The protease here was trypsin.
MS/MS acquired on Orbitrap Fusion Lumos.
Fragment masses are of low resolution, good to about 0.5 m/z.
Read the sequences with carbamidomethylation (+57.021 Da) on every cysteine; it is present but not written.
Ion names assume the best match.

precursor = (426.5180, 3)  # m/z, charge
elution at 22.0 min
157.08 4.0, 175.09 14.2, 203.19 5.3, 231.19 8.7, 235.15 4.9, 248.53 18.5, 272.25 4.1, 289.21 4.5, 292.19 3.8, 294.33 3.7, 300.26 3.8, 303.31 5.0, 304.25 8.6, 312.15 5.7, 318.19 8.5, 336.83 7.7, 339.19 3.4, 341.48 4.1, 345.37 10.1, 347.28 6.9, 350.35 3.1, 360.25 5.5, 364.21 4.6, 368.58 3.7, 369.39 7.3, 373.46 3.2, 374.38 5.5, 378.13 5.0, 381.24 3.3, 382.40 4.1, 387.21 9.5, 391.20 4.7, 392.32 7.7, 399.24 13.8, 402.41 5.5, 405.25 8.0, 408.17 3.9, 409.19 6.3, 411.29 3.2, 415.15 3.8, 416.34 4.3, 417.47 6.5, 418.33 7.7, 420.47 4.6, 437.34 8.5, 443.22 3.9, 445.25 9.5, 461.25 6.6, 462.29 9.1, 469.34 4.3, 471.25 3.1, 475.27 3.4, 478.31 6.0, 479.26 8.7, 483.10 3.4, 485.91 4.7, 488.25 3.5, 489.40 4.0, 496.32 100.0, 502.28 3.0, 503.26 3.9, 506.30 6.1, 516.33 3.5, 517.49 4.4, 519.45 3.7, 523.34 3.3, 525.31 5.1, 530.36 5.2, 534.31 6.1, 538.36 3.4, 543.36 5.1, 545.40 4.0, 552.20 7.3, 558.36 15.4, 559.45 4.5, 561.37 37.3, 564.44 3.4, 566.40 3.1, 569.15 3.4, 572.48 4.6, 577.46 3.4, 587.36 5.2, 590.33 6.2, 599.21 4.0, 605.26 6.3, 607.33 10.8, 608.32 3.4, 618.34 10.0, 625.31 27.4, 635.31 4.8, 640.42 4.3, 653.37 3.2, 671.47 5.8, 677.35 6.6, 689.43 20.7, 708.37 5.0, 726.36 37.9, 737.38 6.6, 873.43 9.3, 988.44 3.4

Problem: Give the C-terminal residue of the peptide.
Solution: That is arginine (R).

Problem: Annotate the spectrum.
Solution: 312.15 y2 | 399.24 y3 | 496.32 y4 | 625.31 y5 | 726.36 y6 | 873.43 y7 | 437.34 y7++ | 988.44 y8 | 381.24 y3-H2O | 478.31 y4-H2O | 479.26 y4-NH3 | 607.33 y5-H2O | 304.25 y5-H2O++ | 387.21 b4-H2O | 318.19 b6-H2O++ | 175.09 y1 or b2

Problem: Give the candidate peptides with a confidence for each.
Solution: {"SSDDFTEPSHR": "almost certain, 99%"}

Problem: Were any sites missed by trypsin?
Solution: No.

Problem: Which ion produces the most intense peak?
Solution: That's y4 at m/z 496.32, in other words the last 4 residues (PSHR), charge 1+.

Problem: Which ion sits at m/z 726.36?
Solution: The peak at m/z 726.36 is the ion y6, which here means the last 6 residues (TEPSHR), charge 1+.